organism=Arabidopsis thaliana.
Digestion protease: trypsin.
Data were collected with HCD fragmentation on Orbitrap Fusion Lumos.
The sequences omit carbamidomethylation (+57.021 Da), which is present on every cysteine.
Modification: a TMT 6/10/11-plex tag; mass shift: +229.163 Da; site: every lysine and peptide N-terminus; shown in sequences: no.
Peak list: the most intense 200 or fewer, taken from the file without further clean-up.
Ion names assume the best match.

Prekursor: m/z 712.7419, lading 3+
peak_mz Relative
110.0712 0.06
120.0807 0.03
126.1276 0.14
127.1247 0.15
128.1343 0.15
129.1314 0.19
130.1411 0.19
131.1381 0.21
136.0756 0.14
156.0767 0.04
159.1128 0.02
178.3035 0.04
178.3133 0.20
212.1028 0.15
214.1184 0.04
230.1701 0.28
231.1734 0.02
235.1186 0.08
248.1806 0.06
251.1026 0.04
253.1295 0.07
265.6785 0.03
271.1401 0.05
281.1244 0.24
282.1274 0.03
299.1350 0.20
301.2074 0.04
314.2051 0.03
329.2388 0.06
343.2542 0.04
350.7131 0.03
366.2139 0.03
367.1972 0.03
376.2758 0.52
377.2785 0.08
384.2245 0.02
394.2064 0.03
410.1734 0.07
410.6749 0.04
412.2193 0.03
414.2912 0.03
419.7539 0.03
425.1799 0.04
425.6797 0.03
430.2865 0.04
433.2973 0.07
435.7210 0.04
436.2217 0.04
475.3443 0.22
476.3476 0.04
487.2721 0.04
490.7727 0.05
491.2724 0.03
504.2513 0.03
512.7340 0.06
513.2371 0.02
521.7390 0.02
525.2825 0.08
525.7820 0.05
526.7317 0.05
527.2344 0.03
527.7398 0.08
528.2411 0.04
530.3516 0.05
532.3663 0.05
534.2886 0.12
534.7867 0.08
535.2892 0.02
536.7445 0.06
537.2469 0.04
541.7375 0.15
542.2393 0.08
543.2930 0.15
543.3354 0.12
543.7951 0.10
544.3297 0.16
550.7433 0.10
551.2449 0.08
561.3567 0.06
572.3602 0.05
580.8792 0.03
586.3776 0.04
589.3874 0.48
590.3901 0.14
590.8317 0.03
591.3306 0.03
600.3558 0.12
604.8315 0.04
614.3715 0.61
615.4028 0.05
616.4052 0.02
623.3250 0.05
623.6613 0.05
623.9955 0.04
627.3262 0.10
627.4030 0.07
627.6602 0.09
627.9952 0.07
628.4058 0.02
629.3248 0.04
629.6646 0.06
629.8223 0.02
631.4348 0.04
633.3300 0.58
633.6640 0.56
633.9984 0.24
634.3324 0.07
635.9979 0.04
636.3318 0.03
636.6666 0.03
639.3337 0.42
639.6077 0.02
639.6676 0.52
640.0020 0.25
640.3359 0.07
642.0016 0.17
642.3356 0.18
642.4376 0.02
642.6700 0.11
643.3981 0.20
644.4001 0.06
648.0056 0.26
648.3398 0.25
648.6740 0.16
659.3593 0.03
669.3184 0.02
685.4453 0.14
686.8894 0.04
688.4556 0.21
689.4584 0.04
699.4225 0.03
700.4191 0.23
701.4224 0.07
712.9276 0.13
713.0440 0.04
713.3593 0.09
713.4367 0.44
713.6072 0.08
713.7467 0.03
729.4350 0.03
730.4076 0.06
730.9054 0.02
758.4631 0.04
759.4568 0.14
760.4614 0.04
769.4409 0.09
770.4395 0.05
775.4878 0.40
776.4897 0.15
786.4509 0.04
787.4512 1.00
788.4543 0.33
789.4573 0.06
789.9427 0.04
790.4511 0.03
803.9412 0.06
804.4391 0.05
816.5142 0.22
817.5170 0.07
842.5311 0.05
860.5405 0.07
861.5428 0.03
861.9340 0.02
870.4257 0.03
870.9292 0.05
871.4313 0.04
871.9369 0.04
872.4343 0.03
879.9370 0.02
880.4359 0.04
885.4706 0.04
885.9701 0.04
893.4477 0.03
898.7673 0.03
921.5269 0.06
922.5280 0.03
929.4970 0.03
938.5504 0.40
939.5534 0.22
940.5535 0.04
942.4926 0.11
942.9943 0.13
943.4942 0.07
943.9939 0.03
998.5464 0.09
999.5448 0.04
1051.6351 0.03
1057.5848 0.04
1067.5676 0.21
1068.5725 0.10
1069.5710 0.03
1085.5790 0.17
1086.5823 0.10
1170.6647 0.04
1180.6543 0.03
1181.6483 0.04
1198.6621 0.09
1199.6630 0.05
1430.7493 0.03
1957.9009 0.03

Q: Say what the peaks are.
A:
* 376.2758 = y_1 +K
* 475.3443 = y_2 +V
* 589.3874 = y_3 +N
* 688.4556 = y_4 +V
* 775.4878 = y_5 +S
* 938.5504 = y_6 +Y
* 1051.6351 = y_7 +I
* 329.2388 = b_1 +V
* 430.2865 = b_2 +T
* 544.3297 = b_3 +N
* 643.3981 = b_4 +V
* 700.4191 = b_5 +G
* 787.4512 = b_6 +S
* 998.5464 = b_8 +PN
* 1085.5790 = b_9 +S
* 1198.6621 = b_10 +I
* 572.3602 = y_3-NH3
* 758.4631 = y_5-NH3
* 921.5269 = y_6-NH3
* 769.4409 = b_6-H2O
* 1067.5676 = b_9-H2O
* 1180.6543 = b_10-H2O
* 1430.7493 = b_12-H2O
* 615.4028 = a_4
* 759.4568 = a_6
* 1057.5848 = a_9
* 1170.6647 = a_10
* 212.1028 = internal-PN
* 214.1184 = internal-NV
* 251.1026 = internal-YS
* 271.1401 = internal-NVG
* 281.1244 = internal-SPN-H2O
* 299.1350 = internal-SPN
* 412.2193 = internal-PNSI
* 136.0756 = imm(Y)
* 230.1701 = tag ion
* 126.1276 = tag reporter
* 127.1247 = tag reporter
* 128.1343 = tag reporter
* 129.1314 = tag reporter
* 130.1411 = tag reporter
* 131.1381 = tag reporter
* 231.1734 = tag ion isotope
* 282.1274 = internal-SPN-H2O isotope
* 377.2785 = y_1 isotope
* 476.3476 = y_2 isotope
* 590.3901 = y_3 isotope
* 616.4052 = a_4 isotope
* 644.4001 = b_4 isotope
* 689.4584 = y_4 isotope
* 701.4224 = b_5 isotope
* 760.4614 = a_6 isotope
* 770.4395 = b_6-H2O isotope
* 776.4897 = y_5 isotope
* 788.4543 = b_6 isotope
* 789.4573 = b_6 2nd isotope
* 922.5280 = y_6-NH3 isotope
* 939.5534 = y_6 isotope
* 940.5535 = y_6 2nd isotope
* 999.5448 = b_8 isotope
* 1068.5725 = b_9-H2O isotope
* 1069.5710 = b_9-H2O 2nd isotope
* 1086.5823 = b_9 isotope
* 1181.6483 = b_10-H2O isotope
* 1199.6630 = b_10 isotope

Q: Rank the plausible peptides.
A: VTNVGSPNSIYSVNVK 99%

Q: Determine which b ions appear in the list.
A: b1, b2, b3, b4, b5, b6, b8, b9 and b10.

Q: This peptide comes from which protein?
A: Subtilisin-like protease SBT1.2 (SBT1.2, O64495), residues 689 to 704 (shared; other genes: 2).

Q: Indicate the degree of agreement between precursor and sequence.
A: The calculated m/z comes out at 712.7403, for an error of +2.2 ppm.

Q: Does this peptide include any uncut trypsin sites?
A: None present.